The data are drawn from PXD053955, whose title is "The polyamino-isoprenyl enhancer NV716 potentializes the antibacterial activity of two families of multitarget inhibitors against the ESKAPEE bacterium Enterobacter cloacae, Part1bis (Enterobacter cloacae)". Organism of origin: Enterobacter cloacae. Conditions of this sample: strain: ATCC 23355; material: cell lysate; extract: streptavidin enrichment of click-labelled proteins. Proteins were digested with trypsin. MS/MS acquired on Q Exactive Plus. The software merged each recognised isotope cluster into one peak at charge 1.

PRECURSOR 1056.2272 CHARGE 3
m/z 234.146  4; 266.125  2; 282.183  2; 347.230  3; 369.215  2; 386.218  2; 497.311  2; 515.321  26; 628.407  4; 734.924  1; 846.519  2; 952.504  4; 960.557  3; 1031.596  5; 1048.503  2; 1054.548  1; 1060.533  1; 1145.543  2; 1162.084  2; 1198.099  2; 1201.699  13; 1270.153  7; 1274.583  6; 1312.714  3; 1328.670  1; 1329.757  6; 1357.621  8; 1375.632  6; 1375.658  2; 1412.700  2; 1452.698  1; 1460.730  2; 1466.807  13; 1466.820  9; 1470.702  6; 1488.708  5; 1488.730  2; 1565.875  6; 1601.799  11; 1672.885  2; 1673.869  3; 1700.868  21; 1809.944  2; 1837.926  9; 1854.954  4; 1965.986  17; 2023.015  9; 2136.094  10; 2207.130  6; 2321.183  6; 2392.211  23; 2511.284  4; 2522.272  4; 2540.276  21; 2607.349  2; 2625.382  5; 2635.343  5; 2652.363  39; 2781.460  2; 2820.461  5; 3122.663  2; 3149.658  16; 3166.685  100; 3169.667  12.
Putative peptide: TQRPSTC[Carbamidomethyl]NTVETLLVHQGIANAFLPALSK
Match probability: 99%
Mods: carbamidomethylation on C7
Theoretical neutral mass: 3165.6605 Da
Precursor error: -0.2 ppm
Intensity explained: 80%
Backbone bonds with an ion: 18 of 28
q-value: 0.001
From protein: Gamma-glutamyl phosphate reductase (proA, A0A7H8UBT8)
Protein positions: 247-275
Species: Enterobacter cloacae
Measured neutral mass: 3165.660 Da
Labelled peaks: y2 (234.146) | internal-HQ (266.125) | internal-LPA (282.183) | y3 (347.230) | internal-PALS (369.215) | b3 (386.218) | y5-H2O (497.311) | y5 (515.321) | y6 (628.407) | y8 (846.519) | y9 (960.557) | y10 (1031.596) | b10 (1145.543) | y12 (1201.699) | b23^2 (1270.153) | b11 (1274.583) | y13 (1329.757) | b12-H2O (1357.621) | b12 (1375.632) | a13 (1460.730) | y14 (1466.807) | b13-H2O (1470.702) | b13 (1488.708) | y15 (1565.875) | b14 (1601.799) | a15 (1672.885) | b15 (1700.868) | a16 (1809.944) | b16 (1837.926) | b17 (1965.986) | b18 (2023.015) | b19 (2136.094) | b20 (2207.130) | b21 (2321.183) | b22 (2392.211) | b23-NH3 (2522.272) | b24-NH3 (2635.343) | b24 (2652.363) | y26 (2781.460) | b26 (2820.461) | p (3166.685)